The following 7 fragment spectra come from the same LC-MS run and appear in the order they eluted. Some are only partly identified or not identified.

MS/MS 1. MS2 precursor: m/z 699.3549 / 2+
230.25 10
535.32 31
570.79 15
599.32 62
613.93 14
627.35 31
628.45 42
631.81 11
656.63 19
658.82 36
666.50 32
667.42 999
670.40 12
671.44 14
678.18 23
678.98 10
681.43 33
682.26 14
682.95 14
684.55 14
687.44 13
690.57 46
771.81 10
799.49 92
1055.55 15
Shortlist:
#1 [TMT6plex]-INNIDNM[Oxidation]YR	90%
PTMs: a TMT 6/10/11-plex tag on the N-terminus and oxidation on M7
Elemental formula: C56[13C]4H97N16[15N]O19S
Error: -1.4 ppm
Intensity explained: 77%
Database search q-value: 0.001
Peak annotations:
230.25 10 ?
535.32 31 ?
570.79 15 ?
599.32 62 y4
613.93 14 ?
627.35 31 ?
628.45 42 ?
631.81 11 ?
656.63 19 ?
658.82 36 ?
666.50 32 b4-H2O
667.42 999 b4-NH3
670.40 12 ?
671.44 14 ?
678.18 23 ?
678.98 10 ?
681.43 33 ?
682.26 14 ?
682.95 14 ?
684.55 14 b4
687.44 13 ?
690.57 46 parent-H2O^2
771.81 10 ?
799.49 92 b5
1055.55 15 ?

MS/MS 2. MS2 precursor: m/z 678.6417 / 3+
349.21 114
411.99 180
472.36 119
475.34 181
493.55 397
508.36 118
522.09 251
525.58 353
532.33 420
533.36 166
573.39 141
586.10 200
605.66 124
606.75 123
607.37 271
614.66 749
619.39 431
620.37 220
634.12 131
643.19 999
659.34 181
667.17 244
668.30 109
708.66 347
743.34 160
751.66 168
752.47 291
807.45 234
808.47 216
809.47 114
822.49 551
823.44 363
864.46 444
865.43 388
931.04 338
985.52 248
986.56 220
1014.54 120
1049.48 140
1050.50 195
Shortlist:
#1 [TMT6plex]-GGGGSGGYYGQGGMSGGGWR	90%
PTMs: a TMT 6/10/11-plex tag on the N-terminus
Elemental formula: C83[13C]4H125N26[15N]O28S
Error: +1.0 ppm
Intensity explained: 61%
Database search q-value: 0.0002
Peak annotations:
349.21 114 ?
411.99 180 ?
472.36 119 ?
475.34 181 y4
493.55 397 ?
508.36 118 ?
522.09 251 b10^2
525.58 353 y11^2
532.33 420 y5
533.36 166 y5 iso1
573.39 141 ?
586.10 200 b11^2
605.66 124 ?
606.75 123 ?
607.37 271 ?
614.66 749 b12^2
619.39 431 y6
620.37 220 y6 iso1
634.12 131 b13-H2O^2
643.19 999 b13^2
659.34 181 b7
667.17 244 ?
668.30 109 ?
708.66 347 b14^2
743.34 160 ?
751.66 168 ?
752.47 291 ?
807.45 234 y8
808.47 216 ?
809.47 114 ?
822.49 551 b8
823.44 363 b8 iso1
864.46 444 y9
865.43 388 ?
931.04 338 ?
985.52 248 b9
986.56 220 ?
1014.54 120 ?
1049.48 140 y11
1050.50 195 ?

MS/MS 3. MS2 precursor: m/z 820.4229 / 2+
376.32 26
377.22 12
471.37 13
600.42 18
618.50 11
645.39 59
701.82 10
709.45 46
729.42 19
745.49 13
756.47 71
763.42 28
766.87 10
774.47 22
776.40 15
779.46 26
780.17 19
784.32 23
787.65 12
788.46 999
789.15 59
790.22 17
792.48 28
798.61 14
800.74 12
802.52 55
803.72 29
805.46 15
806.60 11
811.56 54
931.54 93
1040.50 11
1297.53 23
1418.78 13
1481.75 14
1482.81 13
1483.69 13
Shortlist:
#1 [TMT6plex]-IQEESDM[Oxidation]WK[TMT6plex]	90%
PTMs: a TMT 6/10/11-plex tag on the N-terminus, oxidation on M7 and a TMT 6/10/11-plex tag on K9
Elemental formula: C66[13C]8H116N14[15N]2O23S
Error: -1.0 ppm
Intensity explained: 67%
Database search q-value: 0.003
Peak annotations:
376.32 26 y1
377.22 12 ?
471.37 13 b2
600.42 18 b3
618.50 11 ?
645.39 59 ?
701.82 10 ?
709.45 46 y3
729.42 19 b4
745.49 13 ?
756.47 71 ?
763.42 28 ?
766.87 10 ?
774.47 22 ?
776.40 15 ?
779.46 26 ?
780.17 19 ?
784.32 23 ?
787.65 12 ?
788.46 999 a5
789.15 59 ?
790.22 17 ?
792.48 28 ?
798.61 14 ?
800.74 12 ?
802.52 55 ?
803.72 29 ?
805.46 15 ?
806.60 11 ?
811.56 54 parent-H2O^2
931.54 93 b6
1040.50 11 ?
1297.53 23 y8
1418.78 13 ?
1481.75 14 ?
1482.81 13 ?
1483.69 13 ?

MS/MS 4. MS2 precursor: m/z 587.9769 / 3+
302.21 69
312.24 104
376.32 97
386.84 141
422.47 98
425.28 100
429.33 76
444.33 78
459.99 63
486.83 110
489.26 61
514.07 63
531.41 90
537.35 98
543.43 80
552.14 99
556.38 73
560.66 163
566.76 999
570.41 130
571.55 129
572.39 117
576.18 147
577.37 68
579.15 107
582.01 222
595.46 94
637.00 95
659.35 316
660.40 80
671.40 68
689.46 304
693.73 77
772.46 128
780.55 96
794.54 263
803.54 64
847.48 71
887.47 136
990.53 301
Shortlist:
#1 [TMT6plex]-SLTGTWDLSM[Oxidation]LHR	99%
PTMs: a TMT 6/10/11-plex tag on the N-terminus and oxidation on M10
Elemental formula: C74[13C]4H125N20[15N]O23S
Error: +0.4 ppm
Intensity explained: 48%
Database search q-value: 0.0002
Peak annotations:
302.21 69 ?
312.24 104 y2
376.32 97 ?
386.84 141 y6^2
422.47 98 ?
425.28 100 y3
429.33 76 b6-H2O^2
444.33 78 y7^2
459.99 63 ?
486.83 110 b7-H2O^2
489.26 61 ?
514.07 63 ?
531.41 90 b3
537.35 98 y8^2
543.43 80 b8-H2O^2
552.14 99 ?
556.38 73 ?
560.66 163 ?
566.76 999 ?
570.41 130 b4-H2O
571.55 129 ?
572.39 117 ?
576.18 147 ?
577.37 68 ?
579.15 107 ?
582.01 222 parent-H2O^3
595.46 94 ?
637.00 95 ?
659.35 316 y5
660.40 80 ?
671.40 68 b5-H2O
689.46 304 b5
693.73 77 ?
772.46 128 y6
780.55 96 ?
794.54 263 b12^2
803.54 64 ?
847.48 71 ?
887.47 136 y7
990.53 301 b7

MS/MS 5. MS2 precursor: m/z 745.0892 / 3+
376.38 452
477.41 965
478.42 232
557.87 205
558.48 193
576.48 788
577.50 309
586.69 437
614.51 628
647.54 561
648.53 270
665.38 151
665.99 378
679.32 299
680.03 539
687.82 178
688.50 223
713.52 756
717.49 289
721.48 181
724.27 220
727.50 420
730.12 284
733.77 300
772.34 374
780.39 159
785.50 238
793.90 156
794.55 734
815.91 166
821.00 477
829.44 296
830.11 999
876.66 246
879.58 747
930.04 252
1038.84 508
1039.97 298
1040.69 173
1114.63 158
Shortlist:
#1 [TMT6plex]-NRPEFLQGWQTAVTK[TMT6plex]	99%
PTMs: a TMT 6/10/11-plex tag on the N-terminus and a TMT 6/10/11-plex tag on K15
Elemental formula: C96[13C]8H163N25[15N]2O27
Error: +1.7 ppm
Intensity explained: 35%
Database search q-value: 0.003
Peak annotations:
376.38 452 y1
477.41 965 y2
478.42 232 y2 iso1
557.87 205 b7^2
558.48 193 ?
576.48 788 y3
577.50 309 y3 iso1
586.69 437 b8^2
614.51 628 ?
647.54 561 y4
648.53 270 y4 iso1
665.38 151 ?
665.99 378 ?
679.32 299 b9^2
680.03 539 ?
687.82 178 ?
688.50 223 ?
713.52 756 ?
717.49 289 ?
721.48 181 ?
724.27 220 ?
727.50 420 ?
730.12 284 ?
733.77 300 ?
772.34 374 ?
780.39 159 ?
785.50 238 ?
793.90 156 b11^2
794.55 734 ?
815.91 166 ?
821.00 477 ?
829.44 296 b12^2
830.11 999 ?
876.66 246 y6
879.58 747 ?
930.04 252 ?
1038.84 508 ?
1039.97 298 ?
1040.69 173 ?
1114.63 158 b7

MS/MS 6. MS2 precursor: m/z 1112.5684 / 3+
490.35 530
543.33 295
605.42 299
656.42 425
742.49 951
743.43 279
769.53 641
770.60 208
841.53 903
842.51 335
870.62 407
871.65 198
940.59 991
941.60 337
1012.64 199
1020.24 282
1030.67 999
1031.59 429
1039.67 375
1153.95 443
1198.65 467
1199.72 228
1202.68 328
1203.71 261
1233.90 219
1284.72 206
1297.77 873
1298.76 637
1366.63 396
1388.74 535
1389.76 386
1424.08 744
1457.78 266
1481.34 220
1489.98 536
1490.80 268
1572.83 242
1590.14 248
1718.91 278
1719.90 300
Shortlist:
#1 [TMT6plex]-QGQIITC[Carbamidomethyl]PAVC[Carbamidomethyl]NFQTGEYVVVHDNK[TMT6plex]	99%
PTMs: a TMT 6/10/11-plex tag on the N-terminus, carbamidomethylation on C7, carbamidomethylation on C11 and a TMT 6/10/11-plex tag on K25
Elemental formula: C140[13C]8H233N37[15N]2O44S2
Error: -0.3 ppm
Intensity explained: 88%
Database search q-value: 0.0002
Peak annotations:
490.35 530 y2
543.33 295 b3
605.42 299 y3
656.42 425 b4
742.49 951 y4
743.43 279 y4 iso1
769.53 641 b5
770.60 208 b5 iso1
841.53 903 y5
842.51 335 y5 iso1
870.62 407 b6
871.65 198 b6 iso1
940.59 991 y6
941.60 337 y6 iso1
1012.64 199 b7-H2O
1020.24 282 y15^2
1030.67 999 b7
1031.59 429 b7 iso1
1039.67 375 y7
1153.95 443 y18^2
1198.65 467 b9 or b19^2
1199.72 228 ?
1202.68 328 y8
1203.71 261 y8 iso1
1233.90 219 y19^2
1284.72 206 ?
1297.77 873 b10 or b21^2
1298.76 637 ?
1366.63 396 b22^2
1388.74 535 y10
1389.76 386 y10 iso1
1424.08 744 b23^2
1457.78 266 b11
1481.34 220 ?
1489.98 536 y24^2 or y11
1490.80 268 ?
1572.83 242 ?
1590.14 248 ?
1718.91 278 b13
1719.90 300 b13 iso1

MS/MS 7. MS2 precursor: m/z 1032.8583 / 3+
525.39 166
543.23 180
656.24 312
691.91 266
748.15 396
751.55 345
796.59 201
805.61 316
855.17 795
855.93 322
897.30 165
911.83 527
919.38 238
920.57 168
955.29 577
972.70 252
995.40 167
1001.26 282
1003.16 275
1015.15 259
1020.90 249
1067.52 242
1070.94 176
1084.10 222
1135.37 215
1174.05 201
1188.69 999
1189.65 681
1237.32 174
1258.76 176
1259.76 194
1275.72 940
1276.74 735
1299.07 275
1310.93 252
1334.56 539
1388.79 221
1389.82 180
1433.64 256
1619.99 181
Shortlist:
#1 [TMT6plex]-MEDTDFVGWALDVLSPNLISTSMLGR	60%
Peak annotations:
525.39 166 ?
543.23 180 ?
656.24 312 ?
691.91 266 ?
748.15 396 b11^2
751.55 345 y7
796.59 201 ?
805.61 316 b12^2
855.17 795 b13^2
855.93 322 ?
897.30 165 ?
911.83 527 b14^2
919.38 238 ?
920.57 168 ?
955.29 577 b15^2
972.70 252 ?
995.40 167 ?
1001.26 282 ?
1003.16 275 ?
1015.15 259 ?
1020.90 249 ?
1067.52 242 b7
1070.94 176 ?
1084.10 222 ?
1135.37 215 ?
1174.05 201 b19^2
1188.69 999 y11
1189.65 681 y11 iso1
1237.32 174 ?
1258.76 176 b21-H2O^2 or y12-NH3
1259.76 194 ?
1275.72 940 y12
1276.74 735 y12 iso1
1299.07 275 ?
1310.93 252 ?
1334.56 539 ?
1388.79 221 y13
1389.82 180 y13 iso1
1433.64 256 b24^2
1619.99 181 ?

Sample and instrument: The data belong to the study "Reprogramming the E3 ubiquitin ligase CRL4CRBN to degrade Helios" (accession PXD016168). The specimen is from Homo sapiens. Sample details: run type: fraction series; strain: Jurkat; material: cells; health: T-cell acute lymphoblastic leukemia cell line; time: 4 hours; tmt channels: vehicle (DMSO) x3, ALV1 1 µM, ALV2 1 µM; fraction: 24. The digestion used trypsin. The mass spectrometer used was Orbitrap Fusion Lumos, with CID as the fragmentation method. Low-resolution MS/MS; allow 0.5 m/z on fragment masses.